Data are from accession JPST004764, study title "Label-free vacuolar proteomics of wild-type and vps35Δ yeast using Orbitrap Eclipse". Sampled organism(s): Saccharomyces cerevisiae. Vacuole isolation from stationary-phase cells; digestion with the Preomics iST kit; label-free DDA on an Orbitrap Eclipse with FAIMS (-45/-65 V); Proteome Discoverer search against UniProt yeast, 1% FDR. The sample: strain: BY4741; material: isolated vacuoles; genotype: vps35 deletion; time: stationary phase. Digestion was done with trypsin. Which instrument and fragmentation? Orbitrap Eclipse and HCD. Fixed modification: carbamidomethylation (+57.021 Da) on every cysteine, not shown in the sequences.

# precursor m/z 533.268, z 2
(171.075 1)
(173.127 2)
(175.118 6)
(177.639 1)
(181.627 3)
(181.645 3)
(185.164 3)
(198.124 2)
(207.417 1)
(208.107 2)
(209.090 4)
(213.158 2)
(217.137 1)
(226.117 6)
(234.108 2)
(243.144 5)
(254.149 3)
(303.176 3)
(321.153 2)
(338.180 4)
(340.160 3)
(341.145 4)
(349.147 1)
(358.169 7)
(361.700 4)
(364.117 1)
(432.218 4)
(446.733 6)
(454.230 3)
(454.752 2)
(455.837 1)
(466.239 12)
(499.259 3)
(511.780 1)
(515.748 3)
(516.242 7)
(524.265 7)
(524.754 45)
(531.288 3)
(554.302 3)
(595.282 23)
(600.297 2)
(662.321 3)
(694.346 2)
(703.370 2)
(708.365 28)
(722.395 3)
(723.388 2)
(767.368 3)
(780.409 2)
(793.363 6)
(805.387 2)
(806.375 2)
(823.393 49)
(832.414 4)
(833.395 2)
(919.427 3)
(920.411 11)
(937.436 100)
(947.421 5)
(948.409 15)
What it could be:
#1 KNDLEQYR (confidence 99%)
Calculated mass: 1064.5251 Da; Share of listed intensity explained: 72%; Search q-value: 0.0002; From protein: V-type proton ATPase subunit a, vacuolar isoform (VPH1, P32563); Cleavage: one end was not made by the enzyme; Order not fixed by the main ion series: none
Peak labels: 175.118 (y1), 226.117 (b2-NH3), 243.144 (b2), 321.153 (y2-NH3), 338.180 (y2), 340.160 (b3-H2O), 341.145 (b3-NH3), 358.169 (b3), 454.230 (b4-NH3), 466.239 (y3), 524.265 (p-H2O++), 524.754 (p-NH3++), 595.282 (y4), 600.297 (b5), 708.365 (y5), 805.387 (y6-H2O), 806.375 (y6-NH3), 823.393 (y6), 919.427 (y7-H2O), 920.411 (y7-NH3), 937.436 (y7)